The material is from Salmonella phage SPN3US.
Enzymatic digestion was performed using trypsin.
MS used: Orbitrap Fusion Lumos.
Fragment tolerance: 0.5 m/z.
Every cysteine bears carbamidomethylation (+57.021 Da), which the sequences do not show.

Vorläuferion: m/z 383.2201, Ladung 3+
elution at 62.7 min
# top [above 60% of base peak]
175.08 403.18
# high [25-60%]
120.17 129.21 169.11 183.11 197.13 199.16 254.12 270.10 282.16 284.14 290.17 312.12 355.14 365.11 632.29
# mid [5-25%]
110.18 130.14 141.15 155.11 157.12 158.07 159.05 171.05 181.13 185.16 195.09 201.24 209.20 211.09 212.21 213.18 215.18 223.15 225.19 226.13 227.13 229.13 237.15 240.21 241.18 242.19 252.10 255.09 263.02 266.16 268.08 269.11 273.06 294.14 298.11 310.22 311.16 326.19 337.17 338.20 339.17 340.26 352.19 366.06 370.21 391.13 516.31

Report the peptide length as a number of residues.
Residue count: 9.

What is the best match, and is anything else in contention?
{"KIQFDILDR": "99%"}

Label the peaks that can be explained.
403.18 y(3), 175.08 y(1), 120.17 Imm-F, 290.17 y(2), 632.29 b(5), 516.31 y(4), 242.19 b(2), 370.21 b(3), 158.07 y(1)-NH3, 273.06 y(2)-NH3, 352.19 b(3)-H2O, 157.12 y(1)-H2O

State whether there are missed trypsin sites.
After K1; 1 in total.